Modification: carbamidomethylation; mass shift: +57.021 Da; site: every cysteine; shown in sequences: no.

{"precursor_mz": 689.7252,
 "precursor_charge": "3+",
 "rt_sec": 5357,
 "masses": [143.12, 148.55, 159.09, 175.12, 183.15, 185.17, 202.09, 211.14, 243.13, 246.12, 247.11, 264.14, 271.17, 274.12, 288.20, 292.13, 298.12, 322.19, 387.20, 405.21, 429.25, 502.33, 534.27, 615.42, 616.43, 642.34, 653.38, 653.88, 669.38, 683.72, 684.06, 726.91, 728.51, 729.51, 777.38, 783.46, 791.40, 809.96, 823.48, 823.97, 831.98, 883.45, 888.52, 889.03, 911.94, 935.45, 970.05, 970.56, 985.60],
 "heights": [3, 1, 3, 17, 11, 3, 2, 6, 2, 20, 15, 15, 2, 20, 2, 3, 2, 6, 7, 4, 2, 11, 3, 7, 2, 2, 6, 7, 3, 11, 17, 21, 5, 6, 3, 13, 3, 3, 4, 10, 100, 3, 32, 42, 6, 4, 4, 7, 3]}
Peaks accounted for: y(1) +R at 175.12, y(2) +I at 288.20, y(4) +TI at 502.33, y(5) +L at 615.42, y(11) 2+ at 653.38, y(12) 2+ +F at 726.91, y(13) 2+ +I at 783.46, y(14) 2+ +P at 831.98, y(15) 2+ +L at 888.52, y(16) 2+ +Y at 970.05, b(2) +QY at 292.13, b(3) +L at 405.21, y(2)-NH3 at 271.17, y(14)-NH3 2+ at 823.48, b(2)-H2O at 274.12, b(3)-H2O at 387.20, a(2) at 264.14, parent-H2O 3+ at 683.72, parent-NH3 3+ at 684.06, internal LP-CO at 183.15, internal LP at 211.14, internal PIFA at 429.25, y(11) 2+ isotope at 653.88, y(15) 2+ isotope at 889.03, y(16) 2+ isotope at 970.56
Call: QYLPIFAVQQELLTIIR, carrying a sodium ion in place of a proton (+21.982 Da) at an undetermined site (high, 90%)
From protein: Pre-mRNA-splicing factor ATP-dependent RNA helicase PRP16 (DHX38, Q92620); Protein positions: 530-546; Taxon: Homo sapiens

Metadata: The analysed material came from Homo sapiens. Conditions of this sample: strain: HEK293T; material: cells; treatment: paclitaxel (mitotic arrest); time: mitosis; medium: DMEM with 10% fetal bovine serum; extract: anti-FLAG immunoprecipitation, in-gel digest. The peptides come from proteins digested with trypsin. Instrument = Q Exactive HF; fragmentation = HCD.